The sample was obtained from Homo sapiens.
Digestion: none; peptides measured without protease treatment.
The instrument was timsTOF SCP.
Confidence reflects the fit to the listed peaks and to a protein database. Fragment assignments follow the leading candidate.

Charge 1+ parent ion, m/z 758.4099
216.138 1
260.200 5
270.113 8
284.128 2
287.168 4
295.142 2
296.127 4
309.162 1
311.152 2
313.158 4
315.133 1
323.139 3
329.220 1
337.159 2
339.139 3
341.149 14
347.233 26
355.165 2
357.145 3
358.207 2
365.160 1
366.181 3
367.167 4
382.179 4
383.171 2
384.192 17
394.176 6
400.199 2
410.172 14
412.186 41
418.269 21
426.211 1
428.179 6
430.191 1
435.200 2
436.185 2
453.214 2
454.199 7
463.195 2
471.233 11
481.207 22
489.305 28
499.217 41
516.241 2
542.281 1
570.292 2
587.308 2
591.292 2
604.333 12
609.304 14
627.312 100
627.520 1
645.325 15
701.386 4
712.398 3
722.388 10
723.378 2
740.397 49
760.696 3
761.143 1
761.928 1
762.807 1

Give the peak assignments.
260.200 = y2, 347.233 = y3, 418.269 = y4, 489.305 = y5, 604.333 = y6, 701.386 = y7, 270.113 = b3, 341.149 = b4, 412.186 = b5, 499.217 = b6, 627.312 = b7, 329.220 = y3-18, 587.308 = y6-17, 323.139 = b4-18, 394.176 = b5-18, 481.207 = b6-18, 609.304 = b7-18, 313.158 = a4, 384.192 = a5, 740.397 = precursor-18, 216.138 = int(SK), 284.128 = int(PDA), 287.168 = int(ASK), 355.165 = int(PDAA), 358.207 = int(AASK), 570.292 = int(PDAASK)

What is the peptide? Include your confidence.
GPDAASKL
Certainty: 0.99